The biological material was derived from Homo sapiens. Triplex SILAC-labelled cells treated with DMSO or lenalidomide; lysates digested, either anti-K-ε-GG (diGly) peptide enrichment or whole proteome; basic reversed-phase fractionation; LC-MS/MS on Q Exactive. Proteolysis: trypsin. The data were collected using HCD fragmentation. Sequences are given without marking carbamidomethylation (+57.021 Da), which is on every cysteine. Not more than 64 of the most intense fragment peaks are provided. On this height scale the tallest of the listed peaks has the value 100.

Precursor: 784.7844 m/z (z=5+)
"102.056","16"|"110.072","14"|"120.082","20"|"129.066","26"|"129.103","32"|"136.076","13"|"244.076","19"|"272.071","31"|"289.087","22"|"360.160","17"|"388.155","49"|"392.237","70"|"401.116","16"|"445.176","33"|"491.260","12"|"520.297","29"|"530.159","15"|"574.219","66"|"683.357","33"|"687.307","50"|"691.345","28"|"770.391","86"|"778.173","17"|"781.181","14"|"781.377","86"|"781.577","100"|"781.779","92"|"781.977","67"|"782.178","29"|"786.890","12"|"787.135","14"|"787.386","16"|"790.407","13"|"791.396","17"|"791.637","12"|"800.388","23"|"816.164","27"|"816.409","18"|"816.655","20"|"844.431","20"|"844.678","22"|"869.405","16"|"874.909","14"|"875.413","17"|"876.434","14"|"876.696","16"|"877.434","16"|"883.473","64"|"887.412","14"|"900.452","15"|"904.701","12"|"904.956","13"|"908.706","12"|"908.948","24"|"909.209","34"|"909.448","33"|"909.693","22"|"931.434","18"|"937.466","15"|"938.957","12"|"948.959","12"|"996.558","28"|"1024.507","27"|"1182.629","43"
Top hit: QCEELVQIKGEIEENLMKAEQMHQSFVAETSQR
Probability correct: 90%
Modifications: only the fixed ones
Theoretical neutral mass: 3918.8550 Da
Share of listed intensity explained: 37%
Bonds covered: 10 of 32
Organism: Homo sapiens
Order not shown by the fragments: Q1-K9, G10-E11, I12-M17, A19-E20, Q21-Q24, A28-E29, T30-R33
Assignments:
precursor-NH3⁵⁺+i 781.577
precursor-NH3⁵⁺+2i 781.779
precursor-NH3⁵⁺ 781.377
precursor-NH3⁵⁺+3i 781.977
b2-NH3 272.071
y6 691.345
y9 1024.507
Imm-F 120.082
y24³⁺ 931.434
b20³⁺ 791.396
y15²⁺+i 875.413
b3-NH3 401.116
Imm-E 102.056
y22³⁺ 869.405
y8 937.466
b4-NH3 530.159
y15²⁺ 874.909
precursor-H2O⁵⁺ 781.181
Imm-H 110.072
y7 790.407
y16²⁺ 938.957
y4 491.260